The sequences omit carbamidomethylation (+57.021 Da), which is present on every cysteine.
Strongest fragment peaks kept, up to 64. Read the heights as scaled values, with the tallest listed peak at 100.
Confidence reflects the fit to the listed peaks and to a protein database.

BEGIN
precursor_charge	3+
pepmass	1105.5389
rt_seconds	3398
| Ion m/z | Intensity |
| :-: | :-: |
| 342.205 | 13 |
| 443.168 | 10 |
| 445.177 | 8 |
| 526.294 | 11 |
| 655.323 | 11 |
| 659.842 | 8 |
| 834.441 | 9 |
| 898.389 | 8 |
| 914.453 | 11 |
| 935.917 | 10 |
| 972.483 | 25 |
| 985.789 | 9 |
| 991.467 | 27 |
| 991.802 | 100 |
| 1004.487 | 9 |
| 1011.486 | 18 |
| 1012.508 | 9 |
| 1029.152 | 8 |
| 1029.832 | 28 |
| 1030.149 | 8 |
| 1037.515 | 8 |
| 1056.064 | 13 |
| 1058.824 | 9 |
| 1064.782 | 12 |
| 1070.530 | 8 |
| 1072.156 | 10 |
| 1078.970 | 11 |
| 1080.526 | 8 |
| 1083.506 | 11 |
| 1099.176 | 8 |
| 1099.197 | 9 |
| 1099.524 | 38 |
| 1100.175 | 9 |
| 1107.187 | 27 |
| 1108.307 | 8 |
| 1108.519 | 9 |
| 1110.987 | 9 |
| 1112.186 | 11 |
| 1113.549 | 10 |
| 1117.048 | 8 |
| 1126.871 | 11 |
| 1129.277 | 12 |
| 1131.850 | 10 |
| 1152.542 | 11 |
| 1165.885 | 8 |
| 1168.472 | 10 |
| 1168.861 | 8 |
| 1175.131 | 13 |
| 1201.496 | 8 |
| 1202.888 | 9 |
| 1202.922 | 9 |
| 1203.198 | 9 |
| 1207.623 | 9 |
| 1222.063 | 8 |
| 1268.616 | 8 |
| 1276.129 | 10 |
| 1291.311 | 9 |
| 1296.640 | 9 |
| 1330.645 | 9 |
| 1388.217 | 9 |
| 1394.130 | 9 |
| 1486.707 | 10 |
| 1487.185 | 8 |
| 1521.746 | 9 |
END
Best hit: VELPSEEQVSGSQGPSEEKPAPLATEVFDEK as its M+1 isotope
Confidence in the match: 40%
Alternative assignments: VELPSEEQVSGSQ(+0.98)GPSEEKPAPLATEVFDEK - 10%; other - 50%
Either deamidation, or the instrument picked a heavier isotope.
Precursor neutral mass: 3313.595 Da (M+1 peak)
Explained peaks (first sequence): b(3)+ (342.21); b(5)+ (526.29); b(6)+ (655.32); y(18)++ (972.48); y(28)+++ (991.47); y(28)+++ 13C (991.80); b(9)+ (1011.49); b(10)-H2O+ (1080.53); b(21)++ (1083.51); prec-H2O+++ (1099.20); prec-NH3+++ (1099.52); y(21)++ (1108.52); b(26)-NH3++ (1330.65); y(28)++ (1486.71)

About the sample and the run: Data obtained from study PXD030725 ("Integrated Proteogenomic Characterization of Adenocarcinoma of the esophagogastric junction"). The sample was prepared from Homo sapiens. Recorded for this sample: material: esophagogastric junction tissue. The digest was prepared with trypsin. These spectra were measured on autoflex.